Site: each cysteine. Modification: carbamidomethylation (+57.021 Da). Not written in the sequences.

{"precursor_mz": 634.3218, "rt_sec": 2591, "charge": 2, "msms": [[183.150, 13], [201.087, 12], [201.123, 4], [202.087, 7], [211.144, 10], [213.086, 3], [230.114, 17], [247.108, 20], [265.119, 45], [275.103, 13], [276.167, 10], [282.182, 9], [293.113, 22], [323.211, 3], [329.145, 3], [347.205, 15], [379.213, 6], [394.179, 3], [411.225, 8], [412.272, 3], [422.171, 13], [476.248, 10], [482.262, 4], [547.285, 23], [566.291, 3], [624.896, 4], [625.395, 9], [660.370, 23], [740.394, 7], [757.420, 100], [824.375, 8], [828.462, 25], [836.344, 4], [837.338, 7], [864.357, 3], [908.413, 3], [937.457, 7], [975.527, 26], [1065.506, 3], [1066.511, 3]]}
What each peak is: y2 +TR 276.167; y3 +A 347.205; y4 +E 476.248; y5 +A 547.285; y6 +L 660.370; y7 +P 757.420; y7++ 379.213; y8 +A 828.462; y9 +F 975.527; b2 +EY 293.113; y7-NH3 740.394; b2-H2O 275.103; b3-H2O 422.171; a2 265.119; int PL-CO 183.150; int AE 201.087; int PL 211.144; int APL 282.182; int PLAE 411.225; int PLAEA 482.262
Interpretation: EYFAPLAEATR
Probability: 0.99
Modifications: none; Chemical formula: C58H86N14O18; Calculated mass: 1266.6245 Da; Share of listed intensity explained: 77%; Bond coverage: 8 of 10; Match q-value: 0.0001; Measured neutral mass: 1266.629 Da

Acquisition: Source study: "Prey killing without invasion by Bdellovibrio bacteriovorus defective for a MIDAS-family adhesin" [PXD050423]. The sample: organism: Escherichia coli prey with Bdellovibrio bacteriovorus predator; strain: B. bacteriovorus HD100 Δbd0875 on E. coli S17-1; material: empty bdelloplasts enriched by Percoll gradient; genotype: predator deletion of bd0875 (MIDAS adhesin). Cleaved with trypsin. Acquisition details: instrument Q Exactive, fragmentation HCD.